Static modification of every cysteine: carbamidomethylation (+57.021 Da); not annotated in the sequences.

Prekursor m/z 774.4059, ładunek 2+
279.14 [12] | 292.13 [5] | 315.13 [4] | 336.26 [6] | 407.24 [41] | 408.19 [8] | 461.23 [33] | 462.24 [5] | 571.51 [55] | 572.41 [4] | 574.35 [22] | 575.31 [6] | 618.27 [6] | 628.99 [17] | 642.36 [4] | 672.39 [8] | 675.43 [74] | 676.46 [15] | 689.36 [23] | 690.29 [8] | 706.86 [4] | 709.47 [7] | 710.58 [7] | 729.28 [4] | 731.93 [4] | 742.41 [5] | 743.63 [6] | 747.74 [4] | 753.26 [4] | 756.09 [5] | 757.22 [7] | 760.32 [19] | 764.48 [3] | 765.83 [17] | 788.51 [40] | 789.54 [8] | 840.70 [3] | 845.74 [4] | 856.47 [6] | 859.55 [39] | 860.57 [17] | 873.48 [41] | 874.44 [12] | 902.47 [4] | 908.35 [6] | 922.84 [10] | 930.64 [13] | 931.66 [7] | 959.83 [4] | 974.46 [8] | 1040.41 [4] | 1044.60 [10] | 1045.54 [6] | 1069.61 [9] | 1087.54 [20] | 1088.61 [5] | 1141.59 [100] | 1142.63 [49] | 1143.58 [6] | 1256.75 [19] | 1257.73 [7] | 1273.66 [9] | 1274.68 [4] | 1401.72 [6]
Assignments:
| m/z | ion |
|---|---|
| 292.13 | b3 |
| 407.24 | b4 |
| 408.19 | b4 M+1 |
| 461.23 | y3 |
| 462.24 | y3 M+1 |
| 571.51 | y10++ |
| 574.35 | y4 |
| 575.31 | y4 M+1 |
| 618.27 | b6 |
| 628.99 | y11++ |
| 672.39 | b7-NH3 |
| 675.43 | y5 |
| 676.46 | y5 M+1 |
| 689.36 | b7 |
| 690.29 | b7 M+1 |
| 710.58 | y12++ |
| 742.41 | b8-H2O |
| 760.32 | b8 |
| 788.51 | y6 |
| 789.54 | y6 M+1 |
| 856.47 | b9-NH3 |
| 859.55 | y7 |
| 860.57 | y7 M+1 |
| 873.48 | b9 |
| 874.44 | b9 M+1 |
| 930.64 | y8 |
| 931.66 | y8 M+1 |
| 974.46 | b10 |
| 1044.60 | y9 |
| 1045.54 | y9 M+1 |
| 1069.61 | b11-H2O |
| 1087.54 | b11 |
| 1088.61 | b11 M+1 |
| 1141.59 | y10 |
| 1142.63 | y10 M+1 |
| 1256.75 | y11 |
| 1257.73 | y11 M+1 |
| 1273.66 | b12 |
| 1274.68 | b12 M+1 |
Top candidate: AGYDPNAAITLWQK, probability 0.70; else AGYDPNAALTLWQK, probability 0.25
Measured neutral mass: 1546.797 Da

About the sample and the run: Conditions of this sample: organism: Azotobacter chroococcum; strain: NCIMB 8003; material: cells. Digestion of the proteins employed trypsin. Acquisition details: instrument Orbitrap Fusion, fragmentation CID. Low-resolution MS/MS; allow 0.5 m/z on fragment masses.